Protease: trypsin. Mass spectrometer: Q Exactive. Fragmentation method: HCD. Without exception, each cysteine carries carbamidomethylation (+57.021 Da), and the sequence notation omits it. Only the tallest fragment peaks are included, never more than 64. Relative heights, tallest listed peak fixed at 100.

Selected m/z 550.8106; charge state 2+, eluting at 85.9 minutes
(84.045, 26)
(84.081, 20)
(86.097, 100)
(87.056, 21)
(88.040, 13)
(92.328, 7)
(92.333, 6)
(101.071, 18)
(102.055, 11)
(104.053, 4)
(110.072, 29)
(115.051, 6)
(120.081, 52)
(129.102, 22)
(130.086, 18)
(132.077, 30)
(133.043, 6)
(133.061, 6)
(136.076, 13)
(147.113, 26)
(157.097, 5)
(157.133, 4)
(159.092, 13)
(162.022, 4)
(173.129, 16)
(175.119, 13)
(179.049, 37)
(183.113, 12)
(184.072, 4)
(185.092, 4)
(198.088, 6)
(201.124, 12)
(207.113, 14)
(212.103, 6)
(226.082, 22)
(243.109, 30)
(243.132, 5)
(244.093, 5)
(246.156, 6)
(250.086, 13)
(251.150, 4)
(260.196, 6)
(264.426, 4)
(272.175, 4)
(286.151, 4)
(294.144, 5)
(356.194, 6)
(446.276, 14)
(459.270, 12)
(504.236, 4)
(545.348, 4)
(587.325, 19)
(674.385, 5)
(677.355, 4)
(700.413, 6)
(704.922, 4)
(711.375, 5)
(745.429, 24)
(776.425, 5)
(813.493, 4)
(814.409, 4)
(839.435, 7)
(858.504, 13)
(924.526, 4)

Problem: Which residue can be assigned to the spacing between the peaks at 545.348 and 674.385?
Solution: It works out to 129.037, which fits glutamate (E) (residue mass 129.043).

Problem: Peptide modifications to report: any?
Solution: No modification to report.

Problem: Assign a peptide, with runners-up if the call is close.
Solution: NQLAEVWLK
Posterior probability: 99%

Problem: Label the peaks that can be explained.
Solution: 84.045 (imm E-H2O), 84.081 (imm K-NH3), 86.097 (imm L/I), 87.056 (a1+), 101.071 (imm Q), 102.055 (imm E), 129.102 (y1-H2O+), 130.086 (y1-NH3+), 147.113 (y1+), 159.092 (imm W), 226.082 (b2-NH3+), 243.109 (b2+), 260.196 (y2+), 356.194 (b3+), 446.276 (y3+), 545.348 (y4+), 674.385 (y5+), 745.429 (y6+), 858.504 (y7+)